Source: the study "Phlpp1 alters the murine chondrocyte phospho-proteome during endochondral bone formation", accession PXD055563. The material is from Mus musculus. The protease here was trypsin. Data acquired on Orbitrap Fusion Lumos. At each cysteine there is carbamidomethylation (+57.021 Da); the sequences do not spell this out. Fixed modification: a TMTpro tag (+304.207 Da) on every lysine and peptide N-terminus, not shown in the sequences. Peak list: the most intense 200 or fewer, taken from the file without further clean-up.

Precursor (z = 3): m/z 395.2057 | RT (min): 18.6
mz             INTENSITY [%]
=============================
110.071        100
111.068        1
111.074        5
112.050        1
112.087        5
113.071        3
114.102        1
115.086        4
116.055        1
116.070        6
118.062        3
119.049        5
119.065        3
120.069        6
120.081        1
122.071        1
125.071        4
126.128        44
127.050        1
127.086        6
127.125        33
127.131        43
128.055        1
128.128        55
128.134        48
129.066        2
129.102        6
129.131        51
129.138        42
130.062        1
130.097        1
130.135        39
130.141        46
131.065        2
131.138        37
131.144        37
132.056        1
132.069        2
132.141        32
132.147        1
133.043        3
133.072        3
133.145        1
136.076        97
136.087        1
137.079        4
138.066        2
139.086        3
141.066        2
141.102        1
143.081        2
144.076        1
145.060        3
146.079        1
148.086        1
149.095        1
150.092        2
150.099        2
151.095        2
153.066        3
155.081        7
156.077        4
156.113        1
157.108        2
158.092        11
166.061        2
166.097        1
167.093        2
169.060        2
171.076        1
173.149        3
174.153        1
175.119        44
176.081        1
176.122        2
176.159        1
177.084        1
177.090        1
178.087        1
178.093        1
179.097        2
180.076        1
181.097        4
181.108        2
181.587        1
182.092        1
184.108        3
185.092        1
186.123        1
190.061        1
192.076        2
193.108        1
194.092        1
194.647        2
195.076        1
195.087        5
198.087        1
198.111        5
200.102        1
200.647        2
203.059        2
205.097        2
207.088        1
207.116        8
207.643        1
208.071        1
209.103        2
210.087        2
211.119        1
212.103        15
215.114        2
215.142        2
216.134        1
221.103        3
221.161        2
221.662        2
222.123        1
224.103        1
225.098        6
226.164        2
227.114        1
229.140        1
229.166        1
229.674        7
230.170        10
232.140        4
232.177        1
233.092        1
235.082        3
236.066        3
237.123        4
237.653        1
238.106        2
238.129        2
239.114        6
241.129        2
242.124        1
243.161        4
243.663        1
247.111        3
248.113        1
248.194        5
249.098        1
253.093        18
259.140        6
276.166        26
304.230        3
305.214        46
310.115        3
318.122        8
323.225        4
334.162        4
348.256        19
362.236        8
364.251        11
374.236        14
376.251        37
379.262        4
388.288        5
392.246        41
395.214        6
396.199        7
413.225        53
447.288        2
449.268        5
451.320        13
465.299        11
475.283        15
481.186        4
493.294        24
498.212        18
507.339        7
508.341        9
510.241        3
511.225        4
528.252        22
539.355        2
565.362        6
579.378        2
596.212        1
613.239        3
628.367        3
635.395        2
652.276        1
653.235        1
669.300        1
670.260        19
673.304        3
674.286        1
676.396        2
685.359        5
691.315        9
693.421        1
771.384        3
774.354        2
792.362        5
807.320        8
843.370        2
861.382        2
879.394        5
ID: STYDHTR [0.99]
PTMs: only the fixed ones
Precursor error: -0.1 ppm
Backbone bonds with an ion: 6 of 6
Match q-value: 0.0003
From protein: WD repeat-containing protein 11 (Wdr11, Q8K1X1)
Species: Mus musculus
Neutral mass: 1182.595 Da
Peak annotations: 110.07 imm(H) | 111.07 imm(H) isotope | 112.09 imm(R-NH3) | 126.13 reporter | 127.13 reporter | 127.13 reporter | 128.13 reporter | 128.13 reporter | 129.13 reporter | 129.14 reporter | 130.14 reporter | 130.14 reporter | 131.14 reporter | 131.14 reporter | 132.14 reporter | 132.15 reporter | 133.15 reporter | 136.08 imm(Y) | 137.08 imm(Y) isotope | 157.11 y1-H2O | 158.09 y1-NH3 | 175.12 y1 | 176.12 y1 isotope | 198.11 y3-H2O^2 | 207.12 y3^2 | 211.12 internal HT-CO | 221.10 internal HT-H2O | 225.10 internal DH-CO | 239.11 internal HT | 253.09 internal DH | 259.14 y2-NH3 | 276.17 y2 | 305.21 tag ion | 364.25 a1 | 392.25 b1 | 395.21 y3-H2O | 413.23 y3 | 465.30 a2 | 475.28 b2-H2O | 493.29 b2 | 510.24 y4-H2O | 511.23 y4-NH3 | 528.25 y4 | 628.37 a3 | 673.30 y5-H2O | 674.29 y5-NH3 | 691.32 y5 | 771.38 b4 | 774.35 y6-H2O | 792.36 y6